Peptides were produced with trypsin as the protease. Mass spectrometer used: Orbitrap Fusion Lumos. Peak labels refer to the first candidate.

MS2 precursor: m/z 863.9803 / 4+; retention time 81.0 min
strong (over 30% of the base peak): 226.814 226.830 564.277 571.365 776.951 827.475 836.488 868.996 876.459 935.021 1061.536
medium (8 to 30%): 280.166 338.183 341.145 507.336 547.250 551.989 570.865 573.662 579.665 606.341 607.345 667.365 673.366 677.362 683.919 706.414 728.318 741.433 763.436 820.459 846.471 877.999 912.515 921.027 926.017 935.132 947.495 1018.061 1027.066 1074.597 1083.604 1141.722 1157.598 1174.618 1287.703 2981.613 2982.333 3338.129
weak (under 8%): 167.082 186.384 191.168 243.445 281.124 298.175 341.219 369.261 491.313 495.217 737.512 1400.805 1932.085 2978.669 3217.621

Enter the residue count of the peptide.
Length: 25 residues.

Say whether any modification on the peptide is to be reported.
Yes, as follows: a TMTpro tag on the N-terminus and a TMTpro tag on K1.

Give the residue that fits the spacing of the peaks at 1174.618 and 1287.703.
Here the gap is 113.085, a match for leucine or isoleucine (L/I) with its residue mass of 113.084.

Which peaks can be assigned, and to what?
y(2): 338.183
y(4): 564.277
y(5): 677.362
y(7): 876.459
y(8): 947.495
y(9): 1061.536
y(10): 1174.618
y(11): 1287.703
b(1): 737.512
b(1)^2: 369.261
b(3)^2: 507.336
b(4): 1141.722
b(4)^2: 571.365
b(6)^2: 683.919
b(7)^2: 741.433
b(8)^2: 776.951
b(9)^2: 827.475
b(10)^2: 877.999
b(11)^2: 935.021
b(13)^2: 1027.066
b(14)^2: 1083.604
y(4)-NH3: 547.250
y(10)-NH3: 1157.598
b(10)-H2O^2: 868.996
b(11)-H2O^2: 926.017
b(13)-H2O^2: 1018.061
b(14)-H2O^2: 1074.597
int. PSL-H2O: 280.166
int. PSL: 298.175
int. PQD: 341.145
int. ILN: 341.219

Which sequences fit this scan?
[+304.2071]-K[+304.2071]LYQPQDATTNPSLILNAAQIPEYR 0.99

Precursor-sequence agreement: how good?
Compared with the calculated m/z (863.9813), the error amounts to -1.1 ppm.

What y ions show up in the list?
y2, y4, y5, y7, y8, y9, y10 and y11.